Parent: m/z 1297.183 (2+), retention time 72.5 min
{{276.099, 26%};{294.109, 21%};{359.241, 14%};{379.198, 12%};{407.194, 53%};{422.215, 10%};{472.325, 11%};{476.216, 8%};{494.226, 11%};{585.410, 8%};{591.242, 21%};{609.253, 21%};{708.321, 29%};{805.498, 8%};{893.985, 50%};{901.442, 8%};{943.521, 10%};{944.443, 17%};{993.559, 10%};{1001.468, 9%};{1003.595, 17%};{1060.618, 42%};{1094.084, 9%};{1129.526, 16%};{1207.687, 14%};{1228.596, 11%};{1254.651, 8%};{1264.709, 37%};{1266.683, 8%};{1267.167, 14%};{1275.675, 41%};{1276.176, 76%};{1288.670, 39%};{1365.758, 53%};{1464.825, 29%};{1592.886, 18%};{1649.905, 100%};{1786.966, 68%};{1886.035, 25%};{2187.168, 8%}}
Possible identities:
1. (+43.01)-SYISDVVHGQVTGFGPTGYLLALR (good, 90%)
PTMs: carbamylation on the N-terminus
Chemical formula: C118H181N31O35
Intensity explained: 83%
Bond coverage: 18 of 23
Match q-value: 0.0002
Protein match: 3-dehydroquinate dehydratase (aroQ, A0A0S4KWZ7)
Position in protein: 114-137
Organism: Candidatus Nitrospira
Precursor neutral mass: 2592.351 Da
Residues the ladder does not order: S1-Y2, P16-T17, G18-Y19, A22-R24
Peak identities: {"1649.91": "y16", "1786.97": "y17", "1365.76": "y13", "407.19": "b3", "893.99": "y17++", "1060.62": "y10", "1288.67": "precursor-NH3++", "1264.71": "y12", "708.32": "b6", "1464.83": "y14", "276.10": "b2-H2O", "1886.04": "y18", "294.11": "b2", "591.24": "b5-H2O", "609.25": "b5", "1592.89": "y15", "944.44": "b8", "1003.60": "y9", "1129.53": "b10", "1207.69": "y11", "359.24": "y3", "379.20": "a3", "1228.60": "b11", "494.23": "b4", "472.33": "y4", "422.22": "int VHGQ", "943.52": "y18++", "1094.08": "y21++", "1001.47": "b9", "2187.17": "y21", "805.50": "y7", "585.41": "y5", "476.22": "b4-H2O"}

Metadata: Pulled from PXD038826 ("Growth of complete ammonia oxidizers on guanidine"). The analysed material came from Candidatus Nitrospira inopinata. Peptides were produced with trypsin as the protease. Instrument = Q Exactive HF; fragmentation = HCD.